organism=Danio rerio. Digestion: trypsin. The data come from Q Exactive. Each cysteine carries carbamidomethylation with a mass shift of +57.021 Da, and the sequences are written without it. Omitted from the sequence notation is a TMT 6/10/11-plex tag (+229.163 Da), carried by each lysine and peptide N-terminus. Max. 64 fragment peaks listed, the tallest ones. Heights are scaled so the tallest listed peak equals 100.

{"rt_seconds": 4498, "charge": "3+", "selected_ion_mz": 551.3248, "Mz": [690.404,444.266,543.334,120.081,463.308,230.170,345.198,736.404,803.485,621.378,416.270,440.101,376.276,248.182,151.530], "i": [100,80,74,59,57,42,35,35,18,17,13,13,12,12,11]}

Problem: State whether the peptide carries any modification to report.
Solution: No, nothing to report.

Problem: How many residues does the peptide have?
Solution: 11 amino acid residues.

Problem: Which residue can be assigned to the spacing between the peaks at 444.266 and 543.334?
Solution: The peaks are 99.068 apart, matching valine (V) with residue mass 99.068.

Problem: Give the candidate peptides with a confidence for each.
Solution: DVVFLIDGTSK (0.99)

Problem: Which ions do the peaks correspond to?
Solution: imm(F) (120.081); cleaved tag (230.170); b1 (345.198); y1 (376.276); a2 (416.270); b2 (444.266); y2 (463.308); b3 (543.334); y4 (621.378); b4 (690.404); y5 (736.404); b5 (803.485)